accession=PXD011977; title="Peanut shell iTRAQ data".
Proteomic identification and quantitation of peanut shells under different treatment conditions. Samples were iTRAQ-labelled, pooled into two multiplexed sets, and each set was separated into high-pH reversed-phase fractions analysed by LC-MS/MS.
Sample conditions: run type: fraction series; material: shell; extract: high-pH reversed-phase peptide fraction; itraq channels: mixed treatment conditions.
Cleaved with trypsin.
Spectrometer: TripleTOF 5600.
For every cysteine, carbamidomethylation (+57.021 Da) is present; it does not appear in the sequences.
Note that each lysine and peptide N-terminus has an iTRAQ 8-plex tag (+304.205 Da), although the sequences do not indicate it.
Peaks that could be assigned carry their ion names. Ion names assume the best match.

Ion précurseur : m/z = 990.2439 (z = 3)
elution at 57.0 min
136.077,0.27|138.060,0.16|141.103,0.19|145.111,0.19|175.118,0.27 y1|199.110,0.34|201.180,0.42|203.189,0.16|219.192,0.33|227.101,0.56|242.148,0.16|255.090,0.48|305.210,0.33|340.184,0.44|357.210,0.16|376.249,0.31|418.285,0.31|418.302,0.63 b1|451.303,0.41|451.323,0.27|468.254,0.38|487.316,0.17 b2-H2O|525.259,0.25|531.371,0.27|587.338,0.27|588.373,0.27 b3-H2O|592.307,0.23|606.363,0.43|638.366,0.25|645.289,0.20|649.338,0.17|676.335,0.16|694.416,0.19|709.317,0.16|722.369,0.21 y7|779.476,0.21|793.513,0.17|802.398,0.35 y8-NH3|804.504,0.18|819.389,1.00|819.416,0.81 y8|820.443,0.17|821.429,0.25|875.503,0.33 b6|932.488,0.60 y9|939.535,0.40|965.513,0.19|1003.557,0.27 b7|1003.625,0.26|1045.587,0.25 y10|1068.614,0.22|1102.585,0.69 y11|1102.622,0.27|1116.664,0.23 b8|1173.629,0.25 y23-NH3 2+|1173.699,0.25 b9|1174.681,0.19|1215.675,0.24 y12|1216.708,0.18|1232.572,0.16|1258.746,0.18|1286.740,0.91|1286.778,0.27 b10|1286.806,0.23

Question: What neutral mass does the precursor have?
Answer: The expression (m/z − 1.00728) × 3 evaluates to 2967.710 Da.

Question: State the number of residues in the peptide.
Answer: 26 residues.

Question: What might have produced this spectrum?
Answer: LSTPTAQLGLPELQLGIIPGFGGTQR (95%)

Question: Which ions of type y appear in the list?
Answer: y1, y7, y8, y9, y10, y11 and y12.